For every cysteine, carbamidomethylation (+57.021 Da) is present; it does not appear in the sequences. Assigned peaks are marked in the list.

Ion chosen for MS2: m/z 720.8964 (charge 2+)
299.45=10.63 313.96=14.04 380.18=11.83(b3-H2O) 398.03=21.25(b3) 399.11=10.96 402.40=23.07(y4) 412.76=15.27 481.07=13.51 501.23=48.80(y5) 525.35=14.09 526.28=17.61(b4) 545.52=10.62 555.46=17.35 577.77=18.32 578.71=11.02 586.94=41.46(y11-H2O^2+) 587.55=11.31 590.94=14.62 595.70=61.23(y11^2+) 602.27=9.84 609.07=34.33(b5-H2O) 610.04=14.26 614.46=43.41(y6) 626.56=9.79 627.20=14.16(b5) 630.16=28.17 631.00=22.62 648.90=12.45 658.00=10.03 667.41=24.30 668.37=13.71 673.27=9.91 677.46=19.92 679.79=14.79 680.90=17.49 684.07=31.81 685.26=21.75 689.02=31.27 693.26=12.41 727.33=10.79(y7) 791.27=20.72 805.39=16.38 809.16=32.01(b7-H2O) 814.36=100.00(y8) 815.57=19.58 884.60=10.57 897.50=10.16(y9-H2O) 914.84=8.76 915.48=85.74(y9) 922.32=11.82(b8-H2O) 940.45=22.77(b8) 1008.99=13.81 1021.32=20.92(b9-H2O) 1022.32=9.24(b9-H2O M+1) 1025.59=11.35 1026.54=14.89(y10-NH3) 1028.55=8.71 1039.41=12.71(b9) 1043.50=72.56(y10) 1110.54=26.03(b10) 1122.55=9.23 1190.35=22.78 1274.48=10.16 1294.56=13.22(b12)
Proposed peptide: YSM(ox)QTSLIVAALK
Confidence: confident, 99%
Calculated mass: 1439.7694 Da | Error: +6.1 ppm | Explained intensity: 55% | Bonds covered: 10 of 12 | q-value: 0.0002 | Neutral mass: 1439.778 Da | Order taken from the database: Y1-S2, A11-L12

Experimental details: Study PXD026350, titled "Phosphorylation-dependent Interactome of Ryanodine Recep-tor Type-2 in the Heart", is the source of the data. Organism(s): Mus musculus. The sample: material: heart ventricle lysate. Enzyme used for proteolysis: trypsin. Mass spectrometer: LTQ Orbitrap Discovery. Fragmentation method: CID. The fragment scans are low resolution (about ±0.5 m/z).